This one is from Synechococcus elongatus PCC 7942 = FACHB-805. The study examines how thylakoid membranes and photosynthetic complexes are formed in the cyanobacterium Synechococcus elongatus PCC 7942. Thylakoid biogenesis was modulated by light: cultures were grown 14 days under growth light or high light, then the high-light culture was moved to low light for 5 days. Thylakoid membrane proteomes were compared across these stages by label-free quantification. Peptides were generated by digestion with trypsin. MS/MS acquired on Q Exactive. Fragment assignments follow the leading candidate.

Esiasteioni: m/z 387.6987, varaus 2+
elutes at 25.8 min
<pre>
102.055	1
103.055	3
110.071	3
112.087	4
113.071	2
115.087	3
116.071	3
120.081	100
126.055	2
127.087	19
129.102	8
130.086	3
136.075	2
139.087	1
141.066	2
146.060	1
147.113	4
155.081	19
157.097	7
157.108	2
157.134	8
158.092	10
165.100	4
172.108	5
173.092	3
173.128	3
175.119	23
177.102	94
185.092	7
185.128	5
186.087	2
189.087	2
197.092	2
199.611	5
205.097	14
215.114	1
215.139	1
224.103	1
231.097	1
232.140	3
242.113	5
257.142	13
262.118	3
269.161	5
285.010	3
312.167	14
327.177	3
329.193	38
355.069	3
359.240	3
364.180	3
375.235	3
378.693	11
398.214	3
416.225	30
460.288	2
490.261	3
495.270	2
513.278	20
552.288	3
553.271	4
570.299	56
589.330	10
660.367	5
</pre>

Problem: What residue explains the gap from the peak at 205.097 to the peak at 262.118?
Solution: The spacing comes out at 57.021. That corresponds to glycine (G), residue mass 57.021.

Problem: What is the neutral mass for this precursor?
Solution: 773.383 Da, where the mass equals 2 times (m/z − 1.00728).

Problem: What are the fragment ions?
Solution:
175.119: y1
232.140: y2
329.193: y3
416.225: y4
513.278: y5
257.142: y5^2+
570.299: y6
205.097: b2
262.118: b3
157.108: y1-H2O
158.092: y1-NH3
215.114: y2-NH3
312.167: y3-NH3
398.214: y4-H2O
199.611: y4-H2O^2+
495.270: y5-H2O
552.288: y6-H2O
553.271: y6-NH3
177.102: a2
378.693: parent-H2O^2+
127.087: internal-GP-CO
155.081: internal-GP
157.097: internal-PS-CO
185.092: internal-PS
224.103: internal-GPS-H2O
242.113: internal-GPS
112.087: Imm-R-NH3
120.081: Imm-F

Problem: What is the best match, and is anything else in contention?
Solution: GFGPSPGR
Probability correct: 0.99

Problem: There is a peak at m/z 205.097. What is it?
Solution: The identity of the m/z 205.097 peak is b2: the first 2 residues (GF), charge 1+.